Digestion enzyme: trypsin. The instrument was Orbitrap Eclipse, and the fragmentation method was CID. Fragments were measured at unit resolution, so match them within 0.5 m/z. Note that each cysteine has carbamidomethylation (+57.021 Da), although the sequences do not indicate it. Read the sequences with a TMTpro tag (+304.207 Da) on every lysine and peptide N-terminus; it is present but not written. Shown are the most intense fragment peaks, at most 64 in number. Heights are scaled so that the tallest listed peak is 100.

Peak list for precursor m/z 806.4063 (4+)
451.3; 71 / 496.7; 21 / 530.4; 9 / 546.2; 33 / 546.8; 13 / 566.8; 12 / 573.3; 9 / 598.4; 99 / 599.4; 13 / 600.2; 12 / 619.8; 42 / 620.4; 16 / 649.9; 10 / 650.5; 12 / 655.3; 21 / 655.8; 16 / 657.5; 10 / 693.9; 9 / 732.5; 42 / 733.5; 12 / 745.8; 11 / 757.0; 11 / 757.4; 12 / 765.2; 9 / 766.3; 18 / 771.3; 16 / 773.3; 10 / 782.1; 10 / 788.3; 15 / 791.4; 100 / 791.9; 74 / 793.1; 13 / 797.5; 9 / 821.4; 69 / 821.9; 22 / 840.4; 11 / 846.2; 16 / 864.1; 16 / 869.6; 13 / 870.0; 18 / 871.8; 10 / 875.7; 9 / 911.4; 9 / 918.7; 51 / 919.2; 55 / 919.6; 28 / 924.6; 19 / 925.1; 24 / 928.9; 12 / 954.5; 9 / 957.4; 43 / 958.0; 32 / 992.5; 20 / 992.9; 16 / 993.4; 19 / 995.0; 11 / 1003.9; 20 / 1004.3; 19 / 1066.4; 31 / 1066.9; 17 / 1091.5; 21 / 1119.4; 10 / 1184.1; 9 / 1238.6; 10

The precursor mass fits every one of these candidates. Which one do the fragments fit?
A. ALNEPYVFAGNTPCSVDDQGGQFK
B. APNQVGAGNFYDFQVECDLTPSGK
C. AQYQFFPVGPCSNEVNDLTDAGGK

Option A: ALNEPYVFAGNTPCSVDDQGGQFK. b and y ions matched in the spectrum: 14 for A, 4 for B and 1 for C.

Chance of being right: 99%
Assigned peaks: 791.4 -> b12 2+ | 598.4 -> y2 | 451.3 -> y1 | 821.4 -> y12 2+ | 957.4 -> y15 2+ | 732.5 -> b4 | 1066.4 -> y17 2+ | 1091.5 -> b7 | 992.5 -> b6 | 992.9 -> y16 2+ | 599.4 -> y2 13C | 928.9 -> y14 2+ | 733.5 -> b4 13C | 840.4 -> y5 | 871.8 -> y13 2+ | 1238.6 -> b8